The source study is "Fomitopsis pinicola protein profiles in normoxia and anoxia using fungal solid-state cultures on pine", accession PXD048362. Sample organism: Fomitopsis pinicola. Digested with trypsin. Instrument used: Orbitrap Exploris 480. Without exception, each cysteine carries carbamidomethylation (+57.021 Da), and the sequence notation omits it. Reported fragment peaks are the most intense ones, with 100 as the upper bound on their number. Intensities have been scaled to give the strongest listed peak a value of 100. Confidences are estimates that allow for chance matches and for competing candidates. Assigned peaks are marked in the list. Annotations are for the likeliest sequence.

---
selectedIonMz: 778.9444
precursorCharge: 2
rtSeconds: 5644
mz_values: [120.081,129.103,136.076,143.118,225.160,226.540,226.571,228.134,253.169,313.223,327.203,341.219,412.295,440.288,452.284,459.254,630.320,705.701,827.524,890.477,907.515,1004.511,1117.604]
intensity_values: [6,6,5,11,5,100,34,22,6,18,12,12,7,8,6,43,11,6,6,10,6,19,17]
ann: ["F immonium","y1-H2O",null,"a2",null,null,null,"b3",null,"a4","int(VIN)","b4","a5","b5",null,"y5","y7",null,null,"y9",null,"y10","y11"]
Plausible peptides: {"GLGLVINLFGNPGTGK": 0.90}
Mods: none; Elemental formula: C71H117N19O20; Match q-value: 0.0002; Protein match: Uncharacterized protein (FOMPIDRAFT_130886, S8DUT2); Position in protein: 508-523